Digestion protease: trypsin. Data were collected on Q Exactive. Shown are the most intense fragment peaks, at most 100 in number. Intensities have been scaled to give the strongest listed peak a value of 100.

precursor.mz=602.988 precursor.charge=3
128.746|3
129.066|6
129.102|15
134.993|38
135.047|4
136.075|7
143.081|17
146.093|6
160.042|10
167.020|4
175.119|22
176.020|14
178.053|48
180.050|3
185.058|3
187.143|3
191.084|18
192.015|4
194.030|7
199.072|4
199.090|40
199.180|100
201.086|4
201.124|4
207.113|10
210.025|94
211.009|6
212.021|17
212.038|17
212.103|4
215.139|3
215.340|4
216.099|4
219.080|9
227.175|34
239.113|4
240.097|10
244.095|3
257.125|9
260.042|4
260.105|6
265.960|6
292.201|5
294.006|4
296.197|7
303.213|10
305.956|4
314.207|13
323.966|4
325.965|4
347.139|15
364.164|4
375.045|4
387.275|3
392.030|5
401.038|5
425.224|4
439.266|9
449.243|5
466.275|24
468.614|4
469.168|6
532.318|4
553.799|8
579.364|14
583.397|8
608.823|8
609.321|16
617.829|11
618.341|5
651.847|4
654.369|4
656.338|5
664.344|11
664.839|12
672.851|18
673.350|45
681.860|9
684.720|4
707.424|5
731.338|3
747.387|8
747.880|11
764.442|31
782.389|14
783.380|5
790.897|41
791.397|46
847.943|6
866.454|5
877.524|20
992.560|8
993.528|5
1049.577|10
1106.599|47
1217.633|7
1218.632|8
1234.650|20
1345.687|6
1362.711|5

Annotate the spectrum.
175.119 = y1; 303.213 = y2; 466.275 = y3; 579.364 = y4; 707.424 = y5; 764.442 = y6; 877.524 = y7; 439.266 = y7^2; 992.560 = y8; 1049.577 = y9; 1106.599 = y10; 553.799 = y10^2; 1234.650 = y11; 617.829 = y11^2; 1362.711 = y12; 681.860 = y12^2; 747.387 = y13^2; 790.897 = y14^2; 227.175 = b2; 314.207 = b3; 449.243 = y3-NH3; 1217.633 = y11-NH3; 608.823 = y11-H2O^2; 609.321 = y11-NH3^2; 1345.687 = y12-NH3; 672.851 = y12-H2O^2; 673.350 = y12-NH3^2; 782.389 = y14-NH3^2; 296.197 = b3-H2O; 199.180 = a2; 191.084 = SM-CO internal; 201.124 = IS internal; 219.080 = SM internal; 257.125 = QQ internal; 260.105 = MQ internal; 347.139 = SMQ internal; 136.075 = Y immonium; 791.397 = y14^2 13C; 1218.632 = y11-NH3 13C

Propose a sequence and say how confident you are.
IISMQQGGDLGQIYKR (confident, 99%)

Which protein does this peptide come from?
Arginine kinase 1 (Argk1, P48610), residues 230 to 245.

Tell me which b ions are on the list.
b2 and b3.

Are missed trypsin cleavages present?
After K15; 1 in total.

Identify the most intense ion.
At m/z 199.180: a2, corresponding to the first 2 residues (II), charge 1+, minus CO.